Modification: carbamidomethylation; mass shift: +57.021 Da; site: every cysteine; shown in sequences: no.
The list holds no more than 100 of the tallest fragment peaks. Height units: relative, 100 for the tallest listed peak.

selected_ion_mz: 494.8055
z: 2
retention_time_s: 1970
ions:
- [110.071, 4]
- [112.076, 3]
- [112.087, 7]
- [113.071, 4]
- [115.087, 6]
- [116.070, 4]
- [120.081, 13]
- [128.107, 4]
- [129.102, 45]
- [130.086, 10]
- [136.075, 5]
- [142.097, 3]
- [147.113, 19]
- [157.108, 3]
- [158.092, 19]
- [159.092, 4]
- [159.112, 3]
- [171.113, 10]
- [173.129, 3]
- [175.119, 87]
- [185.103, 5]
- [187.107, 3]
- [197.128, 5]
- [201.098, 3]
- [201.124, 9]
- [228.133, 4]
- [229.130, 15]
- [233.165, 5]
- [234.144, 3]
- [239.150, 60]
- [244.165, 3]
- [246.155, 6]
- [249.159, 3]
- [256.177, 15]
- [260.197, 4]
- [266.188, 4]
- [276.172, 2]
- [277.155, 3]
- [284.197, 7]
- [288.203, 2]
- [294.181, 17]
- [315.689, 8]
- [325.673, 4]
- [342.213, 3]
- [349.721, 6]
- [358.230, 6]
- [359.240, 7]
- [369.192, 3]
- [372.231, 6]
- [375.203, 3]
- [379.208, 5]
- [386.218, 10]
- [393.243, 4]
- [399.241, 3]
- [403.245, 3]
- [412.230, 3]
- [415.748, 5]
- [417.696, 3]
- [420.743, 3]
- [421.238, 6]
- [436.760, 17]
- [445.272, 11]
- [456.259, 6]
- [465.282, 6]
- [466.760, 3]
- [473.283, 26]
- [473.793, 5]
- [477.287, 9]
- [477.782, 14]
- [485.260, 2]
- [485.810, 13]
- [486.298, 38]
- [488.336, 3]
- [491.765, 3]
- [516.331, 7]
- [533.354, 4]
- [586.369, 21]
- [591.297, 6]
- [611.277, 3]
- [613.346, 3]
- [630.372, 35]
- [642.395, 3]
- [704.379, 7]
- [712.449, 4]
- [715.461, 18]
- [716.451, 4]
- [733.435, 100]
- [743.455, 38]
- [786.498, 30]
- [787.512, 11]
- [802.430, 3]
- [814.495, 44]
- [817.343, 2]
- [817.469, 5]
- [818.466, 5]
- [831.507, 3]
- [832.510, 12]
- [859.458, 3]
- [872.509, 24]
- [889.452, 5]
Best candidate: VRFINLAR 99%
Modifications: none | Bonds covered: 7 of 7 | Measured neutral mass: 987.596 Da | Stretches of unproven order: none
Ions assigned: 112.09 [R-NH3 immonium]; 120.08 [F immonium]; 157.11 [y1-H2O]; 158.09 [y1-NH3]; 175.12 [y1]; 228.13 [int. IN]; 229.13 [y2-NH3]; 239.15 [b2-NH3]; 246.16 [y2]; 256.18 [b2]; 315.69 [b5^2]; 342.21 [y3-NH3]; 359.24 [y3]; 372.23 [b6^2]; 375.20 [int. FIN]; 386.22 [b3-NH3]; 399.24 [b7-NH3^2]; 403.25 [b3]; 436.76 [y7-NH3^2]; 445.27 [y7^2]; 456.26 [y4-NH3]; 473.28 [y4]; 488.34 [a4]; 516.33 [b4]; 586.37 [y5]; 613.35 [b5-NH3]; 630.37 [b5]; 715.46 [a6]; 733.44 [y6]; 743.46 [b6]; 786.50 [a7]; 814.50 [b7]; 872.51 [y7-NH3]

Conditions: The sample: run type: standard. Fragmentation technique: HCD. Material: synthetic peptides.